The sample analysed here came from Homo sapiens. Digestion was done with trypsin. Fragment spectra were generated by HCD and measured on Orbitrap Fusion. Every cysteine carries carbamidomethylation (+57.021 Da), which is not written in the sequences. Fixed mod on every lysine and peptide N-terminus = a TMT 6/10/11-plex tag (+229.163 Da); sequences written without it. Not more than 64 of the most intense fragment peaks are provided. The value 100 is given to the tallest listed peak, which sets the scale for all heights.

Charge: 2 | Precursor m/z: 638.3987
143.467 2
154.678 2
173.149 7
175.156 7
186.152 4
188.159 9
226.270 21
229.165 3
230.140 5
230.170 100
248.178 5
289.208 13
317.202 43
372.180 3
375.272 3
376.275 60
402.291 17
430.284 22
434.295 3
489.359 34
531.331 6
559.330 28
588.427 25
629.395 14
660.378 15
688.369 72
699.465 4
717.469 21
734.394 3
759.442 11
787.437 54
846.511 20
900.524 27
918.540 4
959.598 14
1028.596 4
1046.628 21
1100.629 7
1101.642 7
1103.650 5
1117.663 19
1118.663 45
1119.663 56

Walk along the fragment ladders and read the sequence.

Given a precursor m/z of 638.3987 and a charge of 2+, the neutral mass equals 1274.783 Da.

y series read C-terminus first; origin at water plus a proton (19.018):
y1 376.275: +357.257 = K(+229.16)
y2 489.359: +113.084 = L/I
y3 588.427: +99.068 = V
y4 717.469: +129.042 = E
y5 846.511: +129.042 = E
y6 959.598: +113.087 = L/I
The gap from the last y ion to the whole peptide (MH+) is 316.19, which corresponds to S with the terminal +229.16

b series (read from the N-terminus; start 1.007, a proton):
b1 317.202: +316.195 = S with the terminal +229.16
b2 430.284: +113.082 = L/I
b3 559.330: +129.046 = E
b4 688.369: +129.039 = E
b5 787.437: +99.068 = V
b6 900.524: +113.087 = L/I
Interval from the last b ion to the full peptide (MH+ less H2O): 357.26 = K(+229.16)

Peptide: SIEEVIK | calculated mass: 1274.785 Da. Telling L from I takes more than these masses.

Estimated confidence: 98%
Fragment annotation:
230.17,whole tag
289.21,a1
317.20,b1
376.28,y1
402.29,a2
430.28,b2
489.36,y2
531.33,a3
559.33,b3
588.43,y3
629.40,precursor-18(2+)
660.38,a4
688.37,b4
699.47,y4-18
717.47,y4
759.44,a5
787.44,b5
846.51,y5
900.52,b6
959.60,y6